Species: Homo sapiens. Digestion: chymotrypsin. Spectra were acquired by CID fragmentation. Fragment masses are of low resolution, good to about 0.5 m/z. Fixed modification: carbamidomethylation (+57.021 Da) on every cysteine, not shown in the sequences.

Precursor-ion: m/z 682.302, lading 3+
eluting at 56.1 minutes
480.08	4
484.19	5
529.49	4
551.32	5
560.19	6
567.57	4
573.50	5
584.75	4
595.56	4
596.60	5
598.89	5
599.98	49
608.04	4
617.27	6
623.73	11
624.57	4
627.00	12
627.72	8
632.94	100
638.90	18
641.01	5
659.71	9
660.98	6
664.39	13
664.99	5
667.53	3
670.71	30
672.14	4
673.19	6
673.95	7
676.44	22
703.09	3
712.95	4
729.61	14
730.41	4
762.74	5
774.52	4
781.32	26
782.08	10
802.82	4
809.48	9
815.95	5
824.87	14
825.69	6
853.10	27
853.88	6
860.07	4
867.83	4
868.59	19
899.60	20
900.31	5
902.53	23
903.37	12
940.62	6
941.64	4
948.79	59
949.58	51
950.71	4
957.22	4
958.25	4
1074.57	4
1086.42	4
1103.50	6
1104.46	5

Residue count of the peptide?
Residue count: 20.

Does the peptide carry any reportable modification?
No, there is none to report.

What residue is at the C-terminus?
Methionine, i.e. M.

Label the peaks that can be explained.
y11 1086.42; b13++ 659.71; b16++ 781.32; b17++ 824.87; b18++ 868.59; b19++ 948.79; parent-H2O+++ 676.44

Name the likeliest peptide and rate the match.
1. GSRVTDVMICAGASGVSSCM (confidence 99%)

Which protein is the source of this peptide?
Chymotrypsinogen B (P00767, Bos taurus), residues 173 to 192.

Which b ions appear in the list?
b13, b16, b17, b18 and b19.